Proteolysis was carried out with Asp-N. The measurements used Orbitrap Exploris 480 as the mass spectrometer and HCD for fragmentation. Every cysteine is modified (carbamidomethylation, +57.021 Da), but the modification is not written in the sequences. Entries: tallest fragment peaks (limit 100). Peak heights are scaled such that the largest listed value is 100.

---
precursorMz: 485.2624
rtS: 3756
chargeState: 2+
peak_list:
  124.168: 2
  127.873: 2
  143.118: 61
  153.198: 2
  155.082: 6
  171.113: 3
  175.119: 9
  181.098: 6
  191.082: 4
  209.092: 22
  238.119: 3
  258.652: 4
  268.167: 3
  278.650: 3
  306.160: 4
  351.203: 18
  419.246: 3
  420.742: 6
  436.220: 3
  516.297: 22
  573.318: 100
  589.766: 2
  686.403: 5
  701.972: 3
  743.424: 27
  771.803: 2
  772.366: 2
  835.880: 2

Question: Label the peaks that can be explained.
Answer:
143.118: internal GI-CO
155.082: internal PG
171.113: internal GI
175.119: y1+
209.092: b2-H2O+
258.652: y4++
268.167: internal PGI
278.650: y5-NH3++
306.160: y2+
419.246: y3+
420.742: y8++
436.220: b5-H2O+
516.297: y4+
573.318: y5+
686.403: y6+
743.424: y7+

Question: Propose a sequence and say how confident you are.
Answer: EPGIGPLMR
Confidence: very high

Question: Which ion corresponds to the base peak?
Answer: m/z 573.318 is labelled y5+, which refers to the last 5 residues (GPLMR), charge 1+.

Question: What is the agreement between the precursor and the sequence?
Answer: The expected m/z is 485.2629, making the error -1.1 ppm.

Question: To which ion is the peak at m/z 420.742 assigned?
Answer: For m/z 420.742, the assignment is y8++: the last 8 residues (PGIGPLMR), charge 2+.